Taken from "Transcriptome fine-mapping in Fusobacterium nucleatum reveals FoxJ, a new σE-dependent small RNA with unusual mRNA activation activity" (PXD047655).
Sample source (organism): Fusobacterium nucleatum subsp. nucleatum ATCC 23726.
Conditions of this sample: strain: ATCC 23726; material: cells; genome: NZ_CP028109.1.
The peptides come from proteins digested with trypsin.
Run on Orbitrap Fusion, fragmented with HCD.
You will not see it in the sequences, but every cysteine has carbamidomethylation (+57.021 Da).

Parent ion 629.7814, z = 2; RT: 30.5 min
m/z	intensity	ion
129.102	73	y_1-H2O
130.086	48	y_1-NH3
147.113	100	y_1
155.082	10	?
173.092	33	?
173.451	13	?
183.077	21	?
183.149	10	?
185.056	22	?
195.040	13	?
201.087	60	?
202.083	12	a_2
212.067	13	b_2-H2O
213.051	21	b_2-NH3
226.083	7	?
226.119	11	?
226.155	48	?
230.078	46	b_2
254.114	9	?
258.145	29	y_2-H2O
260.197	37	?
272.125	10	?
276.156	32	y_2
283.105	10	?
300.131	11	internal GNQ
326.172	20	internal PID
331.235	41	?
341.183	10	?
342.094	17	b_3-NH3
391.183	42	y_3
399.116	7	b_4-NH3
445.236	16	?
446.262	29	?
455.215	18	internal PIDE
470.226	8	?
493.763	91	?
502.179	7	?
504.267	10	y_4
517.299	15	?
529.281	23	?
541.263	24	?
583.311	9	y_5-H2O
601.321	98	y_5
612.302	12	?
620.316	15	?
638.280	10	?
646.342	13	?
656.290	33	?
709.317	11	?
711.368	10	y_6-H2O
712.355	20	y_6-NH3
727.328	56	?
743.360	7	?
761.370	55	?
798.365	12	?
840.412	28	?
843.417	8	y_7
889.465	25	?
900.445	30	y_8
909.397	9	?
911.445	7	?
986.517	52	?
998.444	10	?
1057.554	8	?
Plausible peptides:
1. DNEGNQPIDEK [almost certain, 99%]
Modified residues: none
Formula: C50H79N15O23
Precursor error: +0.7 ppm
Share of listed intensity explained: 42%
Bonds covered: 8 of 10
Source protein: Pyrrolidone-carboxylate peptidase (pcp, Q8RI83)
Protein's organism: Fusobacterium nucleatum
Measured neutral mass: 1257.548 Da
Residues the ladder does not order: D1-N2, N5-Q6